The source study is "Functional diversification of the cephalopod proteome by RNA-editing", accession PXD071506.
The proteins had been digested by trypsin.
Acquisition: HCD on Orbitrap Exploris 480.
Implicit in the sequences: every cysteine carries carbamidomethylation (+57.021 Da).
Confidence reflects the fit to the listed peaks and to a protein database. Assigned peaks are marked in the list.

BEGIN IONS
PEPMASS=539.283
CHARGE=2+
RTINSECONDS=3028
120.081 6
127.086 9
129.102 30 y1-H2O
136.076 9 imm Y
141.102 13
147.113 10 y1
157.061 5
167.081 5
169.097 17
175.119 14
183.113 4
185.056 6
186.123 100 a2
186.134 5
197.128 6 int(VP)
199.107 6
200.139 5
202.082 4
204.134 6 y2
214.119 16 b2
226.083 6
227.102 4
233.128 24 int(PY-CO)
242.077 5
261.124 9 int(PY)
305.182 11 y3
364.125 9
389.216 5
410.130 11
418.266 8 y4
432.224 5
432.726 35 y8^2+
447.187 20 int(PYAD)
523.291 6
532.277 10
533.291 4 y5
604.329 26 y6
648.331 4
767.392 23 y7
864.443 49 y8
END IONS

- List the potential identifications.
  NVPYADITGK
Conf.: 99%

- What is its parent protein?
  Synaptotagmin (Q25393, Doryteuthis pealeii), residues 221 to 230 (shared; other genes: 2).

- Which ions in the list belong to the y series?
  y1, y2, y3, y4, y5, y6, y7 and y8.

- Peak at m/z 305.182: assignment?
  That peak, m/z 305.182, is y3: the last 3 residues (TGK), charge 1+.

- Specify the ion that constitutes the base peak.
  Assignment for m/z 186.123: a2, i.e. the first 2 residues (NV), charge 1+, minus CO.